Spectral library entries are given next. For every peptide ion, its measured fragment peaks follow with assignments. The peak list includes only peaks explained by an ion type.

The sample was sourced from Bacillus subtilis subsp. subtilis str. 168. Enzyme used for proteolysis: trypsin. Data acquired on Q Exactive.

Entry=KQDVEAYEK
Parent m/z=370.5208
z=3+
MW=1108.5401
101.108   3 a_1, 102.055   49 Imm-E, 120.081   100 b_2-H2O++, 129.102   50 y_1-H2O, 130.087   26 y_1-NH3, 136.076   77 Imm-Y
147.113   41 y_1, 207.113   37 internal AY-CO, 235.107   17 internal AY, 236.114   2 internal AY iso1, 239.150   5 b_2-H2O, 240.134   22 b_2-NH3
244.094   5 internal QD, 257.161   10 b_2, 258.144   48 y_2-H2O, 265.118   10 internal YE-CO, 276.156   35 y_2, 293.114   8 internal YE
343.163   11 internal QDV, 346.140   3 internal EAY-H2O, 354.179   8 b_3-H2O, 355.157   14 b_3-NH3, 364.152   2 internal EAY, 372.188   38 b_3
439.220   30 y_3, 443.261   10 a_4, 454.232   6 b_4-NH3, 471.256   29 b_4, 510.257   33 y_4, 600.299   4 b_5
621.286   12 y_5-H2O, 639.299   6 y_5
//
Confidence: 0.99

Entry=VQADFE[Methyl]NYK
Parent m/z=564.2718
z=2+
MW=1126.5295
101.072   8 Imm-Q, 120.081   59 Imm-F, 129.103   27 y_1-H2O, 130.086   14 y_1-NH3, 136.076   18 Imm-Y, 147.113   24 y_1
159.076   3 internal AD-CO, 187.071   5 internal AD, 200.104   5 internal QA, 200.140   7 a_2, 211.108   55 b_2-NH3, 228.135   78 b_2
258.109   10 internal E[Methyl]N, 263.140   6 internal FE[Methyl]-CO, 291.134   7 internal FE[Methyl], 310.178   29 y_2, 334.140   21 internal ADF, 405.179   6 internal FE[Methyl]N
407.192   14 y_3-NH3, 424.219   36 y_3, 567.276   22 y_4, 714.350   28 y_5, 829.369   26 y_6, 900.408   100 y_7
1010.454   17 y_8-H2O, 1011.437   28 y_8-NH3
//
Confidence: 0.90

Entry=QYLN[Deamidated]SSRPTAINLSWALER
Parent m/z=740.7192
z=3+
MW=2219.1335
101.071   11 a_1, 102.055   5 Imm-E, 136.076   43 Imm-Y, 159.092   26 Imm-W, 175.119   37 y_1, 264.135   52 a_2
274.120   37 b_2-H2O, 275.099   7 b_2-NH3, 292.128   18 b_2, 387.203   11 b_3-H2O, 388.191   5 b_3-NH3, 405.213   9 b_3
417.249   7 y_3, 429.236   37 y_7-NH3++, 488.286   20 y_4, 502.230   14 b_4-H2O, 560.275   5 b_10++, 674.366   24 y_5
761.397   46 y_6, 874.478   8 y_7, 899.952   8 y_16-NH3++, 965.018   69 y_17++, 988.514   20 y_8, 1046.532   7 y_18++
1102.529   10 b_10-NH3, 1329.626   6 b_12-NH3, 1370.732   5 y_12, 1700.903   54 y_15, 1815.937   100 y_16
//
Confidence: 0.95